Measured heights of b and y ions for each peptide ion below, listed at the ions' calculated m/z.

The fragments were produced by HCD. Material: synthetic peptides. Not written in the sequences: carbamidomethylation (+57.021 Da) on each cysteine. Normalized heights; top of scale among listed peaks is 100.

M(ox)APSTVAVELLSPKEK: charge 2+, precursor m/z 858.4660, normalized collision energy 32
147.11,36 [y1]
219.08,43 [b2]
276.16,7 [y2]
316.13,14 [b3]
501.30,86 [y4]
588.34,64 [y5]
674.32,7 [b7]
701.42,21 [y6]
749.43,86 [y14++]
814.50,21 [y7]
943.55,57 [y8]
1042.61,50 [y9]
1113.65,100 [y10]
1212.72,29 [y11]
1313.77,21 [y12]
1400.80,21 [y13]
1497.85,71 [y14]

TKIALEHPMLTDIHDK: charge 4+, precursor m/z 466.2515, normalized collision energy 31
147.11,19 [y1]
200.10,20 [y3++]
230.15,70 [b2]
256.64,57 [y4++]
262.14,42 [y2]
343.23,31 [b3]
357.18,33 [y9+++]
364.68,5 [y6++]
397.23,10 [b7++]
399.20,85 [y3]
402.87,3 [y10+++]
414.27,3 [b4]
421.22,3 [y7++]
507.26,10 [y13+++]
511.28,11 [b9++]
512.28,47 [y4]
527.36,3 [b5]
535.27,36 [y9++]
567.82,7 [b10++]
603.80,28 [y10++]
627.31,28 [y5]
656.40,4 [b6]
668.32,18 [y11++]
675.86,5 [b12++]
724.86,42 [y12++]
728.36,44 [y6]
760.38,98 [y13++]
793.46,22 [b7]
841.44,35 [y7]
972.48,21 [y8]
1069.53,100 [y9]

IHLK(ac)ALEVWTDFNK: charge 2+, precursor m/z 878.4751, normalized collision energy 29
147.11,5 [y1]
251.15,100 [b2]
261.16,20 [y2]
364.23,45 [b3]
408.22,6 [y3]
523.25,7 [y4]
534.34,24 [b4]
605.38,25 [b5]
624.30,14 [y5]
718.46,17 [b6]
810.38,22 [y6]
821.93,25 [y13++]
847.50,12 [b7]
909.45,18 [y7]
946.57,20 [b8]
1038.49,18 [y8]
1132.65,5 [b9]
1151.57,16 [y9]
1222.61,28 [y10]
1392.72,26 [y11]
1505.80,35 [y12]

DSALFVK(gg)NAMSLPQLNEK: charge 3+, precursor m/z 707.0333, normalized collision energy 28
147.11,2 [y1]
203.07,5 [b2]
274.10,21 [b3]
276.16,2 [y2]
364.70,22 [y6++]
387.19,15 [b4]
390.20,7 [y3]
421.24,3 [y7++]
503.28,7 [y4]
530.28,2 [y9++]
530.77,2 [b9++]
534.26,9 [b5]
631.34,3 [y5]
633.32,6 [b6]
728.39,100 [y6]
743.89,12 [y12++]
744.88,1 [b13++]
793.42,11 [y13++]
841.48,10 [y7]
866.96,16 [y14++]
875.46,3 [b7]
923.50,5 [y15++]
928.51,32 [y8]
959.02,2 [y16++]
989.51,2 [b8]
1059.55,13 [y9]
1060.54,9 [b9]
1130.59,5 [y10]
1244.63,7 [y11]
1278.61,2 [b11]
1486.77,1 [y12]

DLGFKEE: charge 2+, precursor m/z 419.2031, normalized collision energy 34
148.06,24 [y1]
229.12,50 [b2]
276.64,2 [y4++]
277.10,6 [y2]
286.14,15 [b3]
361.69,2 [y6++]
405.20,100 [y3]
433.21,4 [b4]
552.27,15 [y4]
609.29,83 [y5]
690.35,1 [b6]

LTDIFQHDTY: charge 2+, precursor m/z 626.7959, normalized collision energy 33
182.08,61 [y1]
215.14,62 [b2]
283.13,10 [y2]
330.17,75 [b3]
443.25,4 [b4]
535.21,100 [y4]
570.25,18 [y9++]
663.27,20 [y5]
810.34,62 [y6]
855.44,4 [b7]
923.43,25 [y7]
970.46,11 [b8]
1038.45,69 [y8]
1139.50,43 [y9]

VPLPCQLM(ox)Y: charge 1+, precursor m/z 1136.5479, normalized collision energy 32
197.13,22 [b2]
310.21,10 [b3]
329.12,16 [y2]
407.27,11 [b4]
442.20,9 [y3]
567.30,13 [b5]
695.35,27 [b6]
730.29,6 [y5]
808.44,22 [b7]
827.34,100 [y6]
940.43,7 [y7]
955.47,5 [b8]
1037.48,7 [y8]

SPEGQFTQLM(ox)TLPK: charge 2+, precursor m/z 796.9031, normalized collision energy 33
147.11,13 [y1]
185.09,41 [b2]
244.17,100 [y2]
314.13,24 [b3]
357.25,10 [y3]
371.16,10 [b4]
458.30,9 [y4]
499.21,17 [b5]
605.33,10 [y5]
646.28,7 [b6]
718.42,9 [y6]
747.33,3 [b7]
753.39,7 [y13++]
846.48,8 [y7]
875.39,6 [b8]
947.52,20 [y8]
988.47,6 [b9]
1094.59,18 [y9]
1135.51,1 [b10]
1222.65,4 [y10]
1236.56,2 [b11]
1279.67,13 [y11]
1349.64,1 [b12]
1408.71,5 [y12]

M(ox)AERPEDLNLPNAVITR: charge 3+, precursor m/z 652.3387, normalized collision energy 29
175.12,3 [y1]
219.08,3 [b2]
276.17,3 [y2]
385.73,48 [y7++]
389.25,10 [y3]
423.18,10 [b7++]
442.27,5 [y8++]
479.72,12 [b8++]
488.32,9 [y4]
504.22,3 [b4]
536.74,34 [b9++]
559.36,11 [y5]
593.28,12 [b10++]
673.40,16 [y6]
730.32,2 [b6]
770.45,100 [y7]
845.35,10 [b7]
868.97,1 [y15++]
883.54,4 [y8]
958.43,10 [b8]
997.58,3 [y9]
1072.47,24 [b9]
1185.56,11 [b10]

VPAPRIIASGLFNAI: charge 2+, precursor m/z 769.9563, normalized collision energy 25
132.10,2 [y1]
197.13,5 [b2]
203.14,7 [y2]
268.17,6 [b3]
317.18,11 [y3]
464.25,7 [y4]
481.79,4 [b10++]
538.33,15 [b11++]
611.87,23 [b12++]
634.40,2 [b6]
636.38,3 [y12++]
668.89,68 [b13++]
704.41,100 [b14++]
720.42,10 [y14++]
721.39,3 [y7]
747.49,9 [b7]
792.43,3 [y8]
818.52,9 [b8]
905.56,5 [b9]
962.58,6 [b10]
1075.66,28 [b11]
1222.73,20 [b12]
1271.75,3 [y12]
1336.77,4 [b13]
1342.78,2 [y13]

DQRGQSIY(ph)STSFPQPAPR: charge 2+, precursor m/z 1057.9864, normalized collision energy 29
175.12,3 [y1]
244.09,3 [b2]
272.17,22 [y2]
343.21,2 [y3]
400.19,15 [b3]
440.26,34 [y4]
457.22,5 [b4]
568.32,2 [y5]
585.27,16 [b5]
665.37,45 [y6]
672.31,5 [b6]
785.39,6 [b7]
812.44,15 [y7]
899.47,9 [y8]
936.44,13 [y16++]
1000.47,100 [y17++]
1028.42,4 [b8]
1087.55,6 [y10]
1303.53,2 [b11]
1330.58,7 [y11]
1443.67,6 [y12]
1450.60,10 [b12]
1530.70,8 [y13]
1675.71,4 [b14]
1715.78,4 [y15]

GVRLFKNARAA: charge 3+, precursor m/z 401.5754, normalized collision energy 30
157.10,2 [b2]
161.09,2 [y2]
313.20,21 [b3]
315.69,6 [y6++]
317.19,8 [y3]
351.23,2 [b6++]
388.23,41 [y4]
408.25,8 [b7++]
426.28,22 [b4]
443.77,2 [b8++]
502.27,100 [y5]
523.81,8 [y9++]
573.35,41 [b5]
630.37,14 [y6]
701.45,13 [b6]

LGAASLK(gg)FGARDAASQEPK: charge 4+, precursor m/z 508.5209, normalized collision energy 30
147.11,9 [y1]
171.11,16 [b2]
242.15,9 [b3]
244.17,40 [y2]
313.19,2 [b4]
400.22,7 [b5]
501.27,4 [y4]
506.93,6 [y13+++]
513.30,4 [b6]
536.77,4 [y10++]
544.62,5 [y14+++]
565.28,52 [y11++]
573.63,7 [y15+++]
588.30,7 [y5]
597.31,13 [y16+++]
620.99,9 [y17+++]
638.82,100 [y12++]
640.00,15 [y18+++]
659.34,4 [y6]
730.37,3 [y7]
759.89,34 [y13++]
816.43,19 [y14++]
859.94,32 [y15++]
895.46,15 [y16++]

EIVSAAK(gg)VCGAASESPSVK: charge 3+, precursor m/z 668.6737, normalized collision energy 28
147.11,37 [y1]
243.13,58 [b2]
430.27,29 [y4]
517.30,36 [y5]
546.75,21 [y11++]
571.31,43 [b6]
646.34,27 [y6]
717.36,46 [y13++]
733.37,78 [y7]
752.87,47 [y14++]
788.39,41 [y15++]
804.41,82 [y8]
831.91,92 [y16++]
875.45,24 [y9]
881.44,77 [y17++]
932.47,77 [y10]
1092.50,100 [y11]
1191.57,70 [y12]